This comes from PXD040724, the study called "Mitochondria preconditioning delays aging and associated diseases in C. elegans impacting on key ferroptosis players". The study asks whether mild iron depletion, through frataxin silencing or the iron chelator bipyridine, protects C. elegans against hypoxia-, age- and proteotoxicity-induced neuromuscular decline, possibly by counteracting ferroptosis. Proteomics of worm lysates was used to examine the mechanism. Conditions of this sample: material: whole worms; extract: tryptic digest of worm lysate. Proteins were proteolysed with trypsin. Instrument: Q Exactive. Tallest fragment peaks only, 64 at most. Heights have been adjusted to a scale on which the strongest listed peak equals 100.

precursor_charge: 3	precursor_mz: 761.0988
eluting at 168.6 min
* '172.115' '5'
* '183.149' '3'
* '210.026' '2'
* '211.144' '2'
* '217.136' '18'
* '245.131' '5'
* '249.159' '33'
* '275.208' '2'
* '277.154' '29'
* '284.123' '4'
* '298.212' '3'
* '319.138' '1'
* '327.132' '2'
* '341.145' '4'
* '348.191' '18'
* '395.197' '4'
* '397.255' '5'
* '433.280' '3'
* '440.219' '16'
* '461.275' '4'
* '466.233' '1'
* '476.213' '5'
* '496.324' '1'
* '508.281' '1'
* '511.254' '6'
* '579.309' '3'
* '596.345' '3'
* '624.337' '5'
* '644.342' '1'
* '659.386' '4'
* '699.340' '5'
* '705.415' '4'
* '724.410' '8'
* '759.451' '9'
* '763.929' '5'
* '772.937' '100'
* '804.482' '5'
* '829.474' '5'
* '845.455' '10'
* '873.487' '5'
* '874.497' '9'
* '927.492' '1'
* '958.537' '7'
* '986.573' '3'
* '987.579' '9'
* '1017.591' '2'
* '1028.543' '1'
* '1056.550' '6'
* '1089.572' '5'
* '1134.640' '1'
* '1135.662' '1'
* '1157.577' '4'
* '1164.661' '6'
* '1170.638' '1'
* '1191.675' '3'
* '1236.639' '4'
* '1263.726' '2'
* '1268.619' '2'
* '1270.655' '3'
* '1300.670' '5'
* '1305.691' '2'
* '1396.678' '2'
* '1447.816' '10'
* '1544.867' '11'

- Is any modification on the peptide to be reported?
  No, nothing to report.

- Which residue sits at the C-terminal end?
  Residue: lysine (K).

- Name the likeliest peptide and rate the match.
  LYYLALPPSVFNVVSTELKK - 99%

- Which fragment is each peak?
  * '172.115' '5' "?"
* '183.149' '3' "int(LP-CO)"
* '210.026' '2' "?"
* '211.144' '2' "int(LP)"
* '217.136' '18' "?"
* '245.131' '5' "?"
* '249.159' '33' "a2"
* '275.208' '2' "y2"
* '277.154' '29' "b2"
* '284.123' '4' "?"
* '298.212' '3' "int(LAL)"
* '319.138' '1' "?"
* '327.132' '2' "int(YY)"
* '341.145' '4' "?"
* '348.191' '18' "int(YLA)"
* '395.197' '4' "?"
* '397.255' '5' "?"
* '433.280' '3' "?"
* '440.219' '16' "b3"
* '461.275' '4' "int(YLAL)"
* '466.233' '1' "?"
* '476.213' '5' "?"
* '496.324' '1' "?"
* '508.281' '1' "?"
* '511.254' '6' "int(YYLA)"
* '579.309' '3' "?"
* '596.345' '3' "a5"
* '624.337' '5' "b5"
* '644.342' '1' "int(PSVFNV)"
* '659.386' '4' "?"
* '699.340' '5' "?"
* '705.415' '4' "y6"
* '724.410' '8' "y13++"
* '759.451' '9' "?"
* '763.929' '5' "y14-H2O++"
* '772.937' '100' "y14++"
* '804.482' '5' "y7"
* '829.474' '5' "y15++"
* '845.455' '10' "?"
* '873.487' '5' "?"
* '874.497' '9' "?"
* '927.492' '1' "?"
* '958.537' '7' "?"
* '986.573' '3' "?"
* '987.579' '9' "?"
* '1017.591' '2' "y9"
* '1028.543' '1' "?"
* '1056.550' '6' "?"
* '1089.572' '5' "?"
* '1134.640' '1' "?"
* '1135.662' '1' "?"
* '1157.577' '4' "?"
* '1164.661' '6' "y10"
* '1170.638' '1' "?"
* '1191.675' '3' "?"
* '1236.639' '4' "?"
* '1263.726' '2' "y11"
* '1268.619' '2' "?"
* '1270.655' '3' "?"
* '1300.670' '5' "?"
* '1305.691' '2' "?"
* '1396.678' '2' "?"
* '1447.816' '10' "y13"
* '1544.867' '11' "y14"
Looks chimeric with: MLEEGNFRPIIPDAGYFMLADYVHLK [z=4] - b2 245.13, y3 397.26, y4 496.32, y5 659.39, y7 845.46, y8 958.54, y9 1089.57, y10 1236.64, b11 1300.67